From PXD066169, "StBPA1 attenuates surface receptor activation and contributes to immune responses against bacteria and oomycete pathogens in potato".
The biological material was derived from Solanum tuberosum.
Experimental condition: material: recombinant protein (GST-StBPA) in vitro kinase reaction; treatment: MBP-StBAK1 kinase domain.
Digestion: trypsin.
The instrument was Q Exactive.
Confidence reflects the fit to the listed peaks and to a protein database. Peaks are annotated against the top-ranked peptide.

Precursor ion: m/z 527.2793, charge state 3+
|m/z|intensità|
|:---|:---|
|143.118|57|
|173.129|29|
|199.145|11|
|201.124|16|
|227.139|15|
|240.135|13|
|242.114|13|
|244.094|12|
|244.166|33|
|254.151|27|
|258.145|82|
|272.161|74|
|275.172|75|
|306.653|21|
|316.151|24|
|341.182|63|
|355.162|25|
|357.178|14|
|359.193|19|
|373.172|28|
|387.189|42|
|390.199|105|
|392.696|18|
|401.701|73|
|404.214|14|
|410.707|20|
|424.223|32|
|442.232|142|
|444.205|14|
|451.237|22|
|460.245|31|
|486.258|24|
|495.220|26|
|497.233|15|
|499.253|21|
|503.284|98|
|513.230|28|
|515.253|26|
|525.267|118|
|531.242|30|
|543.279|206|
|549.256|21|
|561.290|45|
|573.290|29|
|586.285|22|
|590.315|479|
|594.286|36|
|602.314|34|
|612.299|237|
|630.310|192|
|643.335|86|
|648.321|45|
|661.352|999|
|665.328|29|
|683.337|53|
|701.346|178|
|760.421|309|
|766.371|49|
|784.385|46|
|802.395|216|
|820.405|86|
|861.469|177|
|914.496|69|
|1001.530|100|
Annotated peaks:
| m/z | ion |
|---|---|
| 275.172 | y2 |
| 390.199 | y3 |
| 503.284 | y4 |
| 590.315 | y5 |
| 661.352 | y6 |
| 760.421 | y7 |
| 861.469 | y8 |
| 272.161 | b2 |
| 359.193 | b3 |
| 460.245 | b4 |
| 561.290 | b5 |
| 648.321 | b6 |
| 820.405 | b8 |
| 258.145 | y2-NH3 |
| 373.172 | y3-NH3 |
| 486.258 | y4-NH3 |
| 573.290 | y5-NH3 |
| 643.335 | y6-H2O |
| 914.496 | y9-H2O |
| 1001.530 | y10-H2O |
| 602.314 | y12-H2O++ |
| 254.151 | b2-H2O |
| 341.182 | b3-H2O |
| 442.232 | b4-H2O |
| 543.279 | b5-H2O |
| 630.310 | b6-H2O |
| 701.346 | b7-H2O |
| 802.395 | b8-H2O |
| 143.118 | a1 |
| 244.166 | a2 |
| 173.129 | internal-TV-CO |
| 201.124 | internal-TV |
| 244.094 | internal-DQ |
| 316.151 | internal-SLD |
| 357.178 | internal-LDQ |
| 387.189 | internal-ASLD |
Rank 1: (+57.02)-ITSTTSATVASLDQK - 0.75 / something unlisted - 0.25